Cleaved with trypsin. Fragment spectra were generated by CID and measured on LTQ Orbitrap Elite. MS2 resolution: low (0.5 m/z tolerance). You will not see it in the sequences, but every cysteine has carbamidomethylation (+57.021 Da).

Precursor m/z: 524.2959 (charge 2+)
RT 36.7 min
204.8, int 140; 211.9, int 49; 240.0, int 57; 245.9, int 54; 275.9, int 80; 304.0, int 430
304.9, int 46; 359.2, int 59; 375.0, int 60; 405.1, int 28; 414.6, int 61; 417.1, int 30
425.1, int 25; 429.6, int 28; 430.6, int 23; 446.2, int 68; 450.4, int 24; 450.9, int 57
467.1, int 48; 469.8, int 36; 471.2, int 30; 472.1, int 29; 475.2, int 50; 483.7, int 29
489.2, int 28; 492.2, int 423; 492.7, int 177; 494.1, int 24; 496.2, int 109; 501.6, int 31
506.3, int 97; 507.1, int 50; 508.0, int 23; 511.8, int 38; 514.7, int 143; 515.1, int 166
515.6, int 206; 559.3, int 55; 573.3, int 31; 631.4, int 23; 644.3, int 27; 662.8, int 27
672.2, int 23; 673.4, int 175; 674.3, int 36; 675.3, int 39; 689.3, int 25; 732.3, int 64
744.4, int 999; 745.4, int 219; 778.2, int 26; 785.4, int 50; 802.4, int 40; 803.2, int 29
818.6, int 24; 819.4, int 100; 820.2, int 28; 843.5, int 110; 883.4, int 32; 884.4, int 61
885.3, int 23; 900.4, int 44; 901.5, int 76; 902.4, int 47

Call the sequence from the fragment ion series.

A precursor at m/z 524.2959 with charge 2+ means a neutral mass of 1046.577 Da.

y series, C-terminal residue first, counted from water plus a proton (19.018):
y? 359.2: +340.2 = residues not identified by this step
y? 673.4: +314.2 = a gap consistent with K/Q + W
y? 744.4: +71.0 = A
y? 843.5: +99.1 = V
y? 900.4: +56.9 = G
Last y ion to whole peptide (MH+): 147.2 = a mass that would fit F, or M(+15.99)

b-ion series, N-terminus onward, starting at 1.007 (a proton):
b2 204.8: +203.8 = a gap consistent with F + G, or G + M(+15.99)
b3 304.0: +99.2 = V
b4 375.0: +71.0 = A
b5 489.2: +114.2 = N
b7 689.3: +200.1 = a gap consistent with A + E, or L/I + S, or T + V
b8 802.4: +113.1 = L/I
b9 901.5: +99.1 = V
Gap from the last b ion to MH+ - H2O: 128.1 = K/Q

Together the steps give [gap 147.2]GVAN[gap 200.1]LV(K/Q), with each open stretch written as its mass. Leu and Ile weigh the same, so both are written L.

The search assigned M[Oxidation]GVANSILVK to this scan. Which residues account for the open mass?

- M[Oxidation]: calculated 147.035, observed 147.2
- SI: calculated 200.116, observed 200.1
Its calculated mass is 1046.579 Da, and the precursor gives 1046.577.

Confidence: 0.99
Ion assignments: 204.8 b2, 304.0 b3, 359.2 y3, 375.0 b4, 471.2 b5-H2O, 489.2 b5, 515.1 p-H2O²⁺, 672.2 b7-NH3, 673.4 y6, 674.3 y6 isotope, 689.3 b7, 744.4 y7, 745.4 y7 isotope, 785.4 b8-NH3, 802.4 b8, 843.5 y8, 884.4 b9-NH3, 885.3 b9-NH3 isotope, 900.4 y9, 901.5 b9, 902.4 b9 isotope